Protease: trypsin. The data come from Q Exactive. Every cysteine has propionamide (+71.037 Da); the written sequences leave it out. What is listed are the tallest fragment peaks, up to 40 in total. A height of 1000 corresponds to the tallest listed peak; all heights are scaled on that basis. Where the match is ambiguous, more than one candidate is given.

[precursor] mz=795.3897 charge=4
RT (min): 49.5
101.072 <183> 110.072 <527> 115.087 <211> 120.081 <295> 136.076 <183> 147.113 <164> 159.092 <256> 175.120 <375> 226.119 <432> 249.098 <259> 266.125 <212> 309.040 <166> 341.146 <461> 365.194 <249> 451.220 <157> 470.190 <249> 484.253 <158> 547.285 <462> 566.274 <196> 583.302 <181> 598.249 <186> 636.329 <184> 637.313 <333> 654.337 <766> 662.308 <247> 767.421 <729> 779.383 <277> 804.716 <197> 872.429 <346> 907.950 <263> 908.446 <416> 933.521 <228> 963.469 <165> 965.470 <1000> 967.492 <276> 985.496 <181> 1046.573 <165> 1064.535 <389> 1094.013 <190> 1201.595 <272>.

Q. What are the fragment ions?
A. 175.120 (y1), 547.285 (y5), 662.308 (y6), 908.446 (y8), 965.470 (y9), 1064.535 (y10), 1201.595 (y11), 779.383 (y14++), 872.429 (y15++), 907.950 (y16++), 1094.013 (y19++), 804.716 (y21+++), 266.125 (b2), 365.194 (b3), 583.302 (b5), 654.337 (b6), 767.421 (b7), 963.469 (y17-NH3++), 249.098 (b2-NH3), 566.274 (b5-NH3), 636.329 (b6-H2O), 637.313 (b6-NH3), 101.072 (a1), 226.119 (int PQ), 341.146 (int PQD), 470.190 (int PQDE), 598.249 (int PQDEQ), 110.072 (imm H), 120.081 (imm F), 159.092 (imm W)

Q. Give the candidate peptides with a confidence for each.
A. {"QHVFAALPQDEQAWVEQHVGFVDSAVDR": "99%"}

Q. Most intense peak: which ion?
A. mz=965.470; ion=y9; description=the last 9 residues (GFVDSAVDR), charge 1+

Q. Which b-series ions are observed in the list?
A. b2, b3, b5, b6 and b7.